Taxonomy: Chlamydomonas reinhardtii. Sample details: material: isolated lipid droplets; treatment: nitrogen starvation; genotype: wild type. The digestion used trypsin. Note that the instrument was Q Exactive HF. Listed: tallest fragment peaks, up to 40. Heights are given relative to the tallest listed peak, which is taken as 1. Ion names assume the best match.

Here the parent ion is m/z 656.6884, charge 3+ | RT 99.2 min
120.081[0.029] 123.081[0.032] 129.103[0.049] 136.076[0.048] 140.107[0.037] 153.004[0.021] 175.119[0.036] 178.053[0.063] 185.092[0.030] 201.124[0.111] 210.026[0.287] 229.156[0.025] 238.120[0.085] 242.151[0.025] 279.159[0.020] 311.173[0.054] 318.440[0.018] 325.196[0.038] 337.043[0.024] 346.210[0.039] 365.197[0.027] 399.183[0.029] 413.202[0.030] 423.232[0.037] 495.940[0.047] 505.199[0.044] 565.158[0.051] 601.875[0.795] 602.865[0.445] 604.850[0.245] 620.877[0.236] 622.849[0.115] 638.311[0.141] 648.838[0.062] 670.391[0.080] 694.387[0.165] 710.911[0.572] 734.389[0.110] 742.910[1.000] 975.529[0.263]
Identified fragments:
y(3) +QAK 346.21
y(7) 734.39
y(13)^2 694.39
y(14)^2 +P 742.91
b(4) 413.20
y(1)-18 129.10
y(7)-64 670.39
y(14)-64^2 710.91
a(2) 201.12
int(AGI) 242.15
Potential peptides:
1. DLPSAPPSLKEVM(ox)AGIQAK (highly likely, 90%)
Modified residues: oxidation on M13
Molecular formula: C86H146N22O28S
Calculated monoisotopic mass: 1967.0398 Da
Error: +1.8 ppm
Bond coverage: 5 of 18
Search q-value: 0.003
Organism: Chlamydomonas reinhardtii